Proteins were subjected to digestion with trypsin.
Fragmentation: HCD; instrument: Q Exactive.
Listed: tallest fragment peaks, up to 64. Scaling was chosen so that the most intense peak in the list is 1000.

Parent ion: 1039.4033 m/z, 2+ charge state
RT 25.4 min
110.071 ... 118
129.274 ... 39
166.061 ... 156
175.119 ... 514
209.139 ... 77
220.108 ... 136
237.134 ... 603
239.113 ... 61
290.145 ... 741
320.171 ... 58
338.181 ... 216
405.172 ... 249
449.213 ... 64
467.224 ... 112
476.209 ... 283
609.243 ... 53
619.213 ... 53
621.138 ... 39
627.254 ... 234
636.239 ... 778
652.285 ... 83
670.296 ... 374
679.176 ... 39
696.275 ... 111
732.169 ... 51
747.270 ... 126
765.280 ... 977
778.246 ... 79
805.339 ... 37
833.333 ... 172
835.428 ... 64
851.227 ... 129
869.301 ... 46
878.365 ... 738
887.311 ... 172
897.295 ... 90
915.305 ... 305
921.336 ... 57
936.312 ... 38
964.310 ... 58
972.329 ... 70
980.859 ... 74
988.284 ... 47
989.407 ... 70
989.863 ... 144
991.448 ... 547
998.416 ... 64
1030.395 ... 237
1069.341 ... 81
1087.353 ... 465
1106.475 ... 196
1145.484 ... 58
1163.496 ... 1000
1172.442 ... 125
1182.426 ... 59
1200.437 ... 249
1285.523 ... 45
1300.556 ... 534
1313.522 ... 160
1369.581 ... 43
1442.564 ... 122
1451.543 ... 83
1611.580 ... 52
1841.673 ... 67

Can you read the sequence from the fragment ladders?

Precursor record: m/z 1039.4033 | charge 2+ | neutral mass 2076.792 Da.

From the C-terminus, the y series, with water plus one proton (19.018) as its origin:
y1 175.119: +156.101 = R
y2 290.145: +115.026 = D
y3 405.172: +115.027 = D
y4 476.209: +71.037 = A
y5 636.239: +160.030 = C(+57.02)
y6 765.280: +129.041 = E
y7 878.365: +113.085 = L/I
y8 991.448: +113.083 = L/I
y9 1106.475: +115.027 = D
y10 1163.496: +57.021 = G
y11 1300.556: +137.060 = H
y12 1451.543: +150.987 = C(+47.98)
y13 1611.580: +160.037 = C(+57.02)
y15 1841.673: +230.093 = a gap, perhaps E + T, or M + V
Delta mass, final y ion to intact peptide (MH+): 236.13 = a gap, perhaps H + V

We read the b series from the N-terminus, starting from a proton (1.007):
b2 237.134: +236.127 = a gap, perhaps H + V
b3 338.181: +101.047 = T
b4 467.224: +129.043 = E
b5 627.254: +160.030 = C(+57.02)
b6 778.246: +150.992 = C(+47.98)
b7 915.305: +137.059 = H
b8 972.329: +57.024 = G
b9 1087.353: +115.024 = D
b10 1200.437: +113.084 = L/I
b11 1313.522: +113.085 = L/I
b12 1442.564: +129.042 = E

Partial sequence: [gap 236.127]TEC(cam)C(triox)HGDLLEC(cam)ADDR. L stands for leucine or isoleucine, which have the same mass.

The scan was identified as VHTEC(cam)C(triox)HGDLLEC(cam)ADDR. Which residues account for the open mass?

- VH: calculated 236.127, observed 236.127
Calculated mass 2076.794 Da; observed 2076.792 Da.

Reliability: 0.90
What each peak is: 110.071 = H immonium; 175.119 = y1; 209.139 = a2; 237.134 = b2; 239.113 = int. HT; 290.145 = y2; 320.171 = b3-18; 338.181 = b3; 405.172 = y3; 449.213 = b4-18; 467.224 = b4; 476.209 = y4; 609.243 = b5-18; 619.213 = y5-17; 627.254 = b5; 636.239 = y5; 747.270 = y6-18; 765.280 = y6; 778.246 = b6; 878.365 = y7; 887.311 = a7; 897.295 = b7-18; 915.305 = b7; 921.336 = y15(2+); 972.329 = b8; 980.859 = y16-18(2+); 989.863 = y16(2+); 991.448 = y8; 1030.395 = parent-18(2+); 1069.341 = b9-18; 1087.353 = b9; 1106.475 = y9; 1145.484 = y10-18; 1163.496 = y10; 1172.442 = a10; 1182.426 = b10-18; 1200.437 = b10; 1285.523 = a11; 1300.556 = y11; 1313.522 = b11; 1442.564 = b12; 1451.543 = y12; 1611.580 = y13; 1841.673 = y15